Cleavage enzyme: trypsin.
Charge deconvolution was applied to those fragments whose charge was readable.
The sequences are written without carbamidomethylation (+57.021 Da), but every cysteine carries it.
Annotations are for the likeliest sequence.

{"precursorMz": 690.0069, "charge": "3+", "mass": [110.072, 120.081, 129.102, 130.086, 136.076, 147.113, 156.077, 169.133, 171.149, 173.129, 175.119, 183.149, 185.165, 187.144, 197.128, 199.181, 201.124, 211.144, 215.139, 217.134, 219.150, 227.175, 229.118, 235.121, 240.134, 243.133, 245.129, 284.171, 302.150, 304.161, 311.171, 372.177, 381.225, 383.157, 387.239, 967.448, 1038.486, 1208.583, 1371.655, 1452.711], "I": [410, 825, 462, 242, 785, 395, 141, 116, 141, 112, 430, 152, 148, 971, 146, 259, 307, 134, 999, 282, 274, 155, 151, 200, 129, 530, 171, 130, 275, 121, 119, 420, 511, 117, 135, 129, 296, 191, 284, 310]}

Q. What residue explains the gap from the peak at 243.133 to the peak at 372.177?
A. It works out to 129.044, which fits glutamate (E) (residue mass 129.043).

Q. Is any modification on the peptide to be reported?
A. The answer is no.

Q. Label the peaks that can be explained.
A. [(110.07, "H immonium"), (120.08, "F immonium"), (129.10, "y1-H2O"), (130.09, "y1-NH3"), (147.11, "y1"), (183.15, "int. LP-CO"), (201.12, "int. DL-CO"), (211.14, "int. LP"), (215.14, "a2"), (217.13, "int. PF-CO"), (229.12, "int. DL"), (235.12, "int. PH"), (243.13, "b2"), (245.13, "int. PF"), (284.17, "y2"), (302.15, "int. PFG"), (372.18, "b3"), (381.23, "y3"), (967.45, "y8"), (1038.49, "y9"), (1208.58, "y11"), (1452.71, "y13")]

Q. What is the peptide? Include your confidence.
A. IEELMPFGIAENDDLPHK (confidence 0.99)

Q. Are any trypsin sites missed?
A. The peptide contains none.